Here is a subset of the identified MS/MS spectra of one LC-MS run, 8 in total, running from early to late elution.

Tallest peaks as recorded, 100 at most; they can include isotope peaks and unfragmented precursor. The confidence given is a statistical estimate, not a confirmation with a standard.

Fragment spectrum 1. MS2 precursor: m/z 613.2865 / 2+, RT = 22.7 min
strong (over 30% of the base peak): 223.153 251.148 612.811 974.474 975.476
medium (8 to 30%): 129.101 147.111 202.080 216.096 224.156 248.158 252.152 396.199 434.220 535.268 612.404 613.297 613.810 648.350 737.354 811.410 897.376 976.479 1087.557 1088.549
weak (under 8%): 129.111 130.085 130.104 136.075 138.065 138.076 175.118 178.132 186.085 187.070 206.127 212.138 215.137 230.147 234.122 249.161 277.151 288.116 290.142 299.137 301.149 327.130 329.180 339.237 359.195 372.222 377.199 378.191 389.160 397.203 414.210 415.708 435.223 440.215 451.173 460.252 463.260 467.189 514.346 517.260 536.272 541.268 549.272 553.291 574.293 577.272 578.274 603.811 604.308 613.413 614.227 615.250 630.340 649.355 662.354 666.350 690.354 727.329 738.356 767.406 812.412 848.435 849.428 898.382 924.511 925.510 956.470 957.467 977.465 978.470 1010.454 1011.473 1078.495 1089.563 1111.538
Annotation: 175.118 y1+ +R | 290.142 y2+ +D | 460.252 y4+ +AV | 574.293 y5+ +N | 737.354 y6+ +Y | 897.376 y7+ +C(+57.02) | 1010.454 y8+ +L | 216.096 b2+ +TN | 329.180 b3+ +L | 129.111 imm. R | 136.075 imm. Y | 738.356 y6+ M+1 | 898.382 y7+ M+1
Possible sequences:
  TNLC(+57.02)YNAVDR (prob. 90%)
Explained intensity: 8%; Observed mass: 1224.558 Da

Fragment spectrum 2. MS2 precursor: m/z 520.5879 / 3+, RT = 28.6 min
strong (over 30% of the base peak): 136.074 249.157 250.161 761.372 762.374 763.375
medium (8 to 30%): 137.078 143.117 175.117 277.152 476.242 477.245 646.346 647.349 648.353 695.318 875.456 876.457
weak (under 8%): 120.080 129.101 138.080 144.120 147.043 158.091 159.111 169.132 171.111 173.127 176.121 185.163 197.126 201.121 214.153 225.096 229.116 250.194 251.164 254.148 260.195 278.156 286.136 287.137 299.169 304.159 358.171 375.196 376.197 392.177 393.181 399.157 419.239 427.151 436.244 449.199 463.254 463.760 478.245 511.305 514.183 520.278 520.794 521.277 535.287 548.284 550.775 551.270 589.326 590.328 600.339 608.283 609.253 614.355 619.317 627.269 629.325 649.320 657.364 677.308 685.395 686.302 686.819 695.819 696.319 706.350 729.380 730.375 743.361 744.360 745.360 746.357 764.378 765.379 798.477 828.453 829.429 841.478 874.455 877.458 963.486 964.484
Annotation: 175.117 y1+ +R | 419.239 y3+ +ML | 548.284 y4+ +E | 619.317 y5+ +A | 706.350 y6+ +S | 963.486 y9+ +SLG | 550.775 y10++ +H | 608.283 y11++ +D | 695.318 y13++ +SS | 171.111 b2+ +GL | 158.091 y1-NH3+ | 143.117 a2+ | 144.120 a2+ M+1 | 176.121 y1+ M+1 | 695.819 y13++ M+1 | 696.319 y13++ M+2 | 964.484 y9+ M+1
Possible sequences:
  GLSSDHSLGSAEMLR (prob. 90%)
Explained intensity: 11%; Observed mass: 1558.742 Da

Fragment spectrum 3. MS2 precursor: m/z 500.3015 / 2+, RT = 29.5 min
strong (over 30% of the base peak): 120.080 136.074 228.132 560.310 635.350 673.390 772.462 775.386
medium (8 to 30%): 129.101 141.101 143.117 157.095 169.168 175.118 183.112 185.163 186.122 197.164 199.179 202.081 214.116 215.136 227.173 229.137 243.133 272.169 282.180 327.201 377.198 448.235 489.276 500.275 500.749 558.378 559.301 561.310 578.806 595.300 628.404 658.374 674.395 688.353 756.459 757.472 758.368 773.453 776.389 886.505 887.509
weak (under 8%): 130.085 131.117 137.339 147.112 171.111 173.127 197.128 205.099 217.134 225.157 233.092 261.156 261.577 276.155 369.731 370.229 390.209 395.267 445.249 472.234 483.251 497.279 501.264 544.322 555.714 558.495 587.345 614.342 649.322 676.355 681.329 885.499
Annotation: 175.118 y1+ +R | 390.209 y3+ +NT | 489.276 y4+ +V | 560.310 y5+ +A | 673.390 y6+ +L | 772.462 y7+ +V | 886.505 y8+ +N | 228.132 b2+ +IN | 327.201 b3+ +V | 229.137 b2+ M+1 | 561.310 y5+ M+1 | 674.395 y6+ M+1 | 887.509 y8+ M+1
Possible sequences:
  INVLAVNTR (prob. 99%)
Explained intensity: 38%; Observed mass: 998.588 Da

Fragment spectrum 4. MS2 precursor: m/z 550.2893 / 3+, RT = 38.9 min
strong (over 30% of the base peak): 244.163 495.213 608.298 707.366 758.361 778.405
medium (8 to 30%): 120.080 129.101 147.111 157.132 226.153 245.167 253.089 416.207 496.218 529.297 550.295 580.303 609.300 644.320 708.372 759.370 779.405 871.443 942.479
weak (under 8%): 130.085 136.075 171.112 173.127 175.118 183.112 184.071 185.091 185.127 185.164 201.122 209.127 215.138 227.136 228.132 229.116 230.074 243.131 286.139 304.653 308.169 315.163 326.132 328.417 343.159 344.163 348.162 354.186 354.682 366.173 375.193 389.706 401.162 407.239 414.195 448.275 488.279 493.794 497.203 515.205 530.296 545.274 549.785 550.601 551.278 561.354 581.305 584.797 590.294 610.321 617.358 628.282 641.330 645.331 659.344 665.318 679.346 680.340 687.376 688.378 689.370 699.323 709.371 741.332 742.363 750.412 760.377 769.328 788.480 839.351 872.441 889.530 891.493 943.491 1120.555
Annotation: 147.111 y1+ +K | 244.163 y2+ +P | 416.207 y4+ +GD | 529.297 y5+ +L | 644.320 y6+ +D | 758.361 y7+ +N | 871.443 y8+ +I | 942.479 y9+ +A | 253.089 b2+ +HD | 366.173 b3+ +I | 495.213 b4+ +E | 608.298 b5+ +I | 304.653 b5++ | 707.366 b6+ +V | 354.186 b6++ | 778.405 b7+ +A | 389.706 b7++ | 891.493 b8+ +I | 1120.555 b10+ +ND | 129.101 y1-H2O+ | 130.085 y1-NH3+ | 226.153 y2-H2O+ | 227.136 y2-NH3+ | 741.332 y7-NH3+ | 348.162 b3-H2O+ | 590.294 b5-H2O+ | 580.303 a5+ | 750.412 a7+ | 157.132 AI-CO internal | 171.112 VA internal | 185.127 AI internal | 201.122 DI-CO internal | 215.138 IE-CO internal | 228.132 IN internal | 229.116 DI internal | 230.074 ND internal | 243.131 IE internal | 286.139 DLG internal | 343.159 IND internal | 401.162 DLGD internal | 414.195 AIND internal | 245.167 y2+ M+1 | 344.163 IND internal M+1 | 496.218 b4+ M+1 | 530.296 y5+ M+1 | 581.305 a5+ M+1 | 609.300 b5+ M+1 | 708.372 b6+ M+1 | 709.371 b6+ M+2 | 759.370 y7+ M+1 | 760.377 y7+ M+2 | 779.405 b7+ M+1 | 872.441 y8+ M+1 | 943.491 y9+ M+1
Possible sequences:
  HDIEIVAINDLGDPK (prob. 99%)
Explained intensity: 79%; Observed mass: 1647.846 Da

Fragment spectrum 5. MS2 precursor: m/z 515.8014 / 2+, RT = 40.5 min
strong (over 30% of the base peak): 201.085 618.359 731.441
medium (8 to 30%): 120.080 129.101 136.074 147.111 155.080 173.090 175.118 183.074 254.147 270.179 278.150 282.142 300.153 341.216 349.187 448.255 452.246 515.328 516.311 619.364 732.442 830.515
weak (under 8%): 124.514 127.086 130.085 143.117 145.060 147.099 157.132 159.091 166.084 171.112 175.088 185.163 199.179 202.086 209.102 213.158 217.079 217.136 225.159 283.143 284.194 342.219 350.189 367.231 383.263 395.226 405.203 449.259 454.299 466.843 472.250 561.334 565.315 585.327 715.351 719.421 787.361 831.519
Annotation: 147.111 y1+ +K | 278.150 y2+ +M | 349.187 y3+ +A | 448.255 y4+ +V | 561.334 y5+ +L | 618.359 y6+ +G | 731.441 y7+ +L | 830.515 y8+ +V | 201.085 b2+ +EA | 300.153 b3+ +V | 129.101 y1-H2O+ | 130.085 y1-NH3+ | 183.074 b2-H2O+ | 282.142 b3-H2O+ | 395.226 b4-H2O+ | 452.246 b5-H2O+ | 173.090 a2+ | 143.117 AV-CO internal | 171.112 AV internal | 185.163 VL-CO internal | 213.158 VL internal | 270.179 VLG internal | 284.194 AVL internal | 341.216 AVLG internal | 383.263 VLGL internal | 202.086 b2+ M+1 | 283.143 b3-H2O+ M+1 | 342.219 AVLG internal M+1 | 350.189 y3+ M+1 | 449.259 y4+ M+1 | 619.364 y6+ M+1 | 732.442 y7+ M+1 | 831.519 y8+ M+1
Possible sequences:
  EAVLGLVAMK (prob. 99%)
Explained intensity: 75%; Observed mass: 1029.588 Da

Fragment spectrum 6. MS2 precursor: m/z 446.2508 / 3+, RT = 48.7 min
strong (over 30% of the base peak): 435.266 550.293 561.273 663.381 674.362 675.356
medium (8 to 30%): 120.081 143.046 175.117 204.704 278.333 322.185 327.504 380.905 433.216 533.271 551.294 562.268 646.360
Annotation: 175.117 y1+ +R | 322.185 y2+ +F | 435.266 y3+ +I | 550.293 y4+ +D | 663.381 y5+ +I | 433.216 b3+ +RFE | 561.273 b4+ +Q | 674.362 b5+ +L | 533.271 y4-NH3+ | 646.360 a5+ | 120.081 imm. F | 551.294 y4+ M+1
Possible sequences:
  RFEQLIDIFR (prob. 99%)
Explained intensity: 79%; Observed mass: 1335.731 Da

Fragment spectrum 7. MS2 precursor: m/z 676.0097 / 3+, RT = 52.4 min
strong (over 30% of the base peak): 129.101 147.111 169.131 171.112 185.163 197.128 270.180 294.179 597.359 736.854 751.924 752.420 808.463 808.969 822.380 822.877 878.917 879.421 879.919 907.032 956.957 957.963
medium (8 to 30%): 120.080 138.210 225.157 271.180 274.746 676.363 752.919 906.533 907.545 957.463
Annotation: 147.111 y1+ +K | 294.179 y2+ +F | 822.380 y13++ | 878.917 y14++ +L | 956.957 y16++ +GV | 171.112 b2+ +LG | 270.180 b3+ +V | 129.101 y1-H2O+ | 120.080 imm. F | 271.180 b3+ M+1 | 822.877 y13++ M+1 | 879.421 y14++ M+1 | 879.919 y14++ M+2 | 957.463 y16++ M+1 | 957.963 y16++ M+2
Possible sequences:
  LGVLGDWDRPYLTMDFK (prob. 90%)
Explained intensity: 52%; Observed mass: 2025.007 Da

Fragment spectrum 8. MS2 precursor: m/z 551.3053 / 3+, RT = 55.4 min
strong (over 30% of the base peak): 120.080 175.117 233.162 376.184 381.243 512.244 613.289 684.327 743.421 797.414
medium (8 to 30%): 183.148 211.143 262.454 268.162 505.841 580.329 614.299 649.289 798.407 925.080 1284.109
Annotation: 175.117 y1+ +R | 512.244 y4+ +SSY | 613.289 y5+ +T | 684.327 y6+ +A | 797.414 y7+ +L | 376.184 b3+ +IFD | 580.329 y11-H2O++ | 233.162 a2+ | 183.148 PL-CO internal | 211.143 PL internal | 268.162 PLG internal | 120.080 imm. F
Possible sequences:
  IFDVPLGILATSSYR (prob. 90%)
Explained intensity: 72%; Observed mass: 1650.894 Da

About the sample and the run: Proteins were digested with trypsin. Spectra were recorded on Orbitrap Exploris 480 using HCD fragmentation.